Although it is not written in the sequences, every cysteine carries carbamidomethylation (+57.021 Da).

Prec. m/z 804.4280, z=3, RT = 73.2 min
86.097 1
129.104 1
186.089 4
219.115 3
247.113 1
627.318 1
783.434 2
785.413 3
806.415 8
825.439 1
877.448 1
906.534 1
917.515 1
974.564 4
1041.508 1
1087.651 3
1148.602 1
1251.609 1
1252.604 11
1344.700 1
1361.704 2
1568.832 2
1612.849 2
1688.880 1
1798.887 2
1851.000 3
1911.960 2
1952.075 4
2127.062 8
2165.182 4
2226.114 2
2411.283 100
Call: M[+15.9949]VGGVTPGKGGTEHLGLPVFNTVK (prob. 0.90)
Chemical formula: C107H175N29O32S | Mass error: -2.4 ppm | Explained intensity: 70% | Bond coverage: 6 of 23 | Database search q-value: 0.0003 | Organism: Pseudomonas fluorescens | Order not shown by the fragments: M1-V2, G3-V5, P7-K9, G10-H14, G16-K24
Interpreted peaks:
86.097 1 Imm-L/I
129.104 1 y_1-H2O
186.089 4 ?
219.115 3 a_2
247.113 1 b_2
627.318 1 ?
783.434 2 ?
785.413 3 ?
806.415 8 ?
825.439 1 b_9-H2O
877.448 1 ?
906.534 1 ?
917.515 1 ?
974.564 4 y_9
1041.508 1 b_12-NH3
1087.651 3 y_10
1148.602 1 ?
1251.609 1 ?
1252.604 11 ?
1344.700 1 ?
1361.704 2 ?
1568.832 2 y_15
1612.849 2 ?
1688.880 1 ?
1798.887 2 ?
1851.000 3 y_18
1911.960 2 ?
1952.075 4 y_19
2127.062 8 ?
2165.182 4 y_22
2226.114 2 ?
2411.283 100 precursor

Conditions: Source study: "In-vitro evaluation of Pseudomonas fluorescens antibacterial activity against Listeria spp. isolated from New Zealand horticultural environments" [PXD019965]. Material from Pseudomonas fluorescens was analysed. Pseudomonas fluorescens isolates from an apple packhouse that inhibit Listeria on solid media were profiled by whole-cell lysate proteomics to compare secretion system proteins, especially the type VI secretion system, among strains. Four strains were analysed. Experimental condition: material: cells; medium: BHI broth; time: 24 h growth; extract: whole-cell lysate, tryptic digest. The enzyme used for digestion was trypsin. Run on TripleTOF 6600.